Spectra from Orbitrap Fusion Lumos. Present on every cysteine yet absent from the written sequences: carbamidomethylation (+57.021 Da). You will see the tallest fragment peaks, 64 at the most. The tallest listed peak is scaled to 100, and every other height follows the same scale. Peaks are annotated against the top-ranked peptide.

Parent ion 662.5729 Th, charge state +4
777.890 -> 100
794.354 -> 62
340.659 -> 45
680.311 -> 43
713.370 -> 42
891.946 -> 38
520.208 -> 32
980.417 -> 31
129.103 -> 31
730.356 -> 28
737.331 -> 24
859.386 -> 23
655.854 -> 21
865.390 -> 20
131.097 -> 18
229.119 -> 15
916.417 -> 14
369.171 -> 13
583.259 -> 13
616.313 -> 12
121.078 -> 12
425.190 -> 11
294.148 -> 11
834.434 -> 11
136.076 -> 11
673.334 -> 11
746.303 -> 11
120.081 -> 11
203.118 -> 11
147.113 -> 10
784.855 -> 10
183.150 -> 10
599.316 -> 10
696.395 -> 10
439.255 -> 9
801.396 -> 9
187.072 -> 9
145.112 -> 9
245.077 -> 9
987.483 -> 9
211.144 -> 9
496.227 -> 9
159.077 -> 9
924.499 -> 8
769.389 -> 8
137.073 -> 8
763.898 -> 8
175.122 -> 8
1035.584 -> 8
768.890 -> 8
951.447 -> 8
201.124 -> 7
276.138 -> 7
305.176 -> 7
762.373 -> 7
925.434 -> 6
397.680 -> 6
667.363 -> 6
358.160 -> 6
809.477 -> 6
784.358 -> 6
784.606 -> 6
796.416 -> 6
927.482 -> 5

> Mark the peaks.
147.113 = y1+, 294.148 = y2+, 425.190 = y3+, 496.227 = y4+, 583.259 = y5+, 680.311 = y6+, 340.659 = y6++, 737.331 = y7+, 369.171 = y7++, 794.354 = y8+, 397.680 = y8++, 865.390 = y9+, 980.417 = y10+, 276.138 = b2+, 520.208 = b4+, 746.303 = b6+, 859.386 = b7+, 987.483 = b8+, 599.316 = b10++, 655.854 = b11++, 713.370 = b12++, 777.890 = b13++, 834.434 = b14++, 891.946 = b15++, 129.103 = y1-H2O+, 616.313 = y6-CH4SO+, 673.334 = y7-CH4SO+, 730.356 = y8-CH4SO+, 801.396 = y9-CH4SO+, 916.417 = y10-CH4SO+, 768.890 = b13-H2O++, 159.077 = SA internal, 183.150 = PI-CO internal, 187.072 = DA internal, 201.124 = LD-CO internal, 211.144 = PI internal, 229.119 = LD internal, 245.077 = ED internal, 358.160 = LDE internal, 439.255 = PILD internal, 769.389 = b13-H2O++ isotope

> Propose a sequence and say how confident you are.
M(ox)KEDPELKPILDEIDAGGPSAMM(ox)K (0.85); alternatively M(ox)KEDPELKPILDEIDAGGPSAM(ox)MK (0.10)

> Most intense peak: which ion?
The ion at m/z 777.890 is b13++, corresponding to the first 13 residues (MKEDPELKPILDE), charge 2+.

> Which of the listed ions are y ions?
y1, y2, y3, y4, y5, y6, y7, y8, y9 and y10.

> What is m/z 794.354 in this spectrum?
The annotation at m/z 794.354 is y8+, which stands for the last 8 residues (GGPSAMMK), charge 1+.

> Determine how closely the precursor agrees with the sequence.
Using the theoretical m/z of 662.5720, one obtains an error of +1.3 ppm.